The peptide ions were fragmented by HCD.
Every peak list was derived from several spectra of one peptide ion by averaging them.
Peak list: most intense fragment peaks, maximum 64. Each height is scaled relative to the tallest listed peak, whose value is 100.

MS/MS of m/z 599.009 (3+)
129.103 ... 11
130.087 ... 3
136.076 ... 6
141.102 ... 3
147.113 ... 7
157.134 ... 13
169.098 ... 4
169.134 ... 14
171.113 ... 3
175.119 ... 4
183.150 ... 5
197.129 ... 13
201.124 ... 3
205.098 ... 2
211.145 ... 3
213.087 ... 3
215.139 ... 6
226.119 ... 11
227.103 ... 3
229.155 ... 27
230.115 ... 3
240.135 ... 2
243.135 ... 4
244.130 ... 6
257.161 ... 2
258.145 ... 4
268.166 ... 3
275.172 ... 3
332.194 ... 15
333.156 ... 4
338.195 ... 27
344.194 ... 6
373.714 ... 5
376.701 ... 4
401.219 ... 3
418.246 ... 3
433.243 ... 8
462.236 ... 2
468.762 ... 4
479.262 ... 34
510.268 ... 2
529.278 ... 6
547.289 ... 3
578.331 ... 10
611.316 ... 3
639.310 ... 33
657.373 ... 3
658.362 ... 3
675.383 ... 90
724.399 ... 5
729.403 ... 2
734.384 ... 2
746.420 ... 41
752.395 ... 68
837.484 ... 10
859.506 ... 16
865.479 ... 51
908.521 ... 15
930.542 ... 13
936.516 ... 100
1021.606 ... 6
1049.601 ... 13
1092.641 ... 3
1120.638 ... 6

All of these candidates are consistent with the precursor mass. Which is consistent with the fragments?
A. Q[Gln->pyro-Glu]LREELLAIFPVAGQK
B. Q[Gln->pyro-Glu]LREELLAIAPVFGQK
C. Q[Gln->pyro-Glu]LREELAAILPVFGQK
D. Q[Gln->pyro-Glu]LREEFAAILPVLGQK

Candidate B: Q[Gln->pyro-Glu]LREELLAIAPVFGQK.

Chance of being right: 0.99
Peak assignments: 147.113 is y1 | 275.172 is y2 | 332.194 is y3 | 479.262 is y4 | 240.135 is y4^2+ | 578.331 is y5 | 675.383 is y6 | 338.195 is y6^2+ | 746.420 is y7 | 373.714 is y7^2+ | 859.506 is y8 | 930.542 is y9 | 510.268 is b4 | 639.310 is b5 | 752.395 is b6 | 376.701 is b6^2+ | 865.479 is b7 | 433.243 is b7^2+ | 936.516 is b8 | 468.762 is b8^2+ | 1049.601 is b9 | 1120.638 is b10 | 129.103 is y1-18 | 130.087 is y1-17 | 257.161 is y2-18 | 258.145 is y2-17 | 462.236 is y4-17 | 658.362 is y6-17 | 734.384 is b6-18 | 197.129 is a2 | 611.316 is a5 | 724.399 is a6 | 837.484 is a7 | 908.521 is a8 | 1021.606 is a9 | 1092.641 is a10 | 141.102 is internal AP-28 | 169.098 is internal AP | 205.098 is internal FG | 215.139 is internal EL-28 | 243.135 is internal EL | 268.166 is internal APV | 333.156 is internal FGQ | 344.194 is internal PVF | 401.219 is internal PVFG | 529.278 is internal PVFGQ